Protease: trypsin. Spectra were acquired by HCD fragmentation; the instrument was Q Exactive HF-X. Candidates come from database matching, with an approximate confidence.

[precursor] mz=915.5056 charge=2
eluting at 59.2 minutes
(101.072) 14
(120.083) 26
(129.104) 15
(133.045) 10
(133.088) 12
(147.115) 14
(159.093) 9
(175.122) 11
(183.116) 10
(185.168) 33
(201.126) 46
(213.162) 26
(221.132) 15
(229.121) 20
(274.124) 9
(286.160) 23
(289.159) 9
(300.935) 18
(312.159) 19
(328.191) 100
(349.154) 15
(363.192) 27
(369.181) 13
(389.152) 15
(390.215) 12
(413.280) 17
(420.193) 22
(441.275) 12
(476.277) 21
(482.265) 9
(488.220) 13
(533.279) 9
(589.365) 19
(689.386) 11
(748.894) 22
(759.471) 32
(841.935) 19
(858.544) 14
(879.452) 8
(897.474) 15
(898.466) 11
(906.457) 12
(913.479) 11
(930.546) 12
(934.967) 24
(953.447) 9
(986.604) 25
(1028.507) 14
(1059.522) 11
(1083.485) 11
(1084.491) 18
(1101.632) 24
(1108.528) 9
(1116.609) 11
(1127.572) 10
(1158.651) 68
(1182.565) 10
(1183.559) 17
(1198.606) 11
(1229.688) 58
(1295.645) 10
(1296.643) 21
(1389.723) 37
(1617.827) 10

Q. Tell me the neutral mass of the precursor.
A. 1828.997 Da [(m/z − 1.00728) × 2].

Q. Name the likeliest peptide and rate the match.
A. IVDLC[Carbamidomethyl]AGN[Deamidated]GAVGLLLSEK
Estimated confidence: almost certain

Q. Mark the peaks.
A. y1-18 = 129.104, immonium C(cam) = 133.045, y1 = 147.115, internal-LS-18 = 183.116, a2 = 185.168, internal-LS = 201.126, b2 = 213.162, internal-DL = 229.121, internal-LC[Carbamidomethyl] = 274.124, b3 = 328.191, y3 = 363.192, internal-DLC[Carbamidomethyl] = 389.152, a4 = 413.280, b4 = 441.275, y4 = 476.277, internal-VDLC[Carbamidomethyl] = 488.220, y5 = 589.365, y7 = 759.471, y8 = 858.544, y10 = 986.604, y11 = 1101.632, y12 = 1158.651, y13 = 1229.688, y14 = 1389.723, y16 = 1617.827

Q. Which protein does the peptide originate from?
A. tRNA1(Val) (Adenine(37)-N6)-methyltransferase (MX635_01600, A0AAW8R5L3, Carnobacterium divergens), residues 51 to 68 (shared; other genes: 2).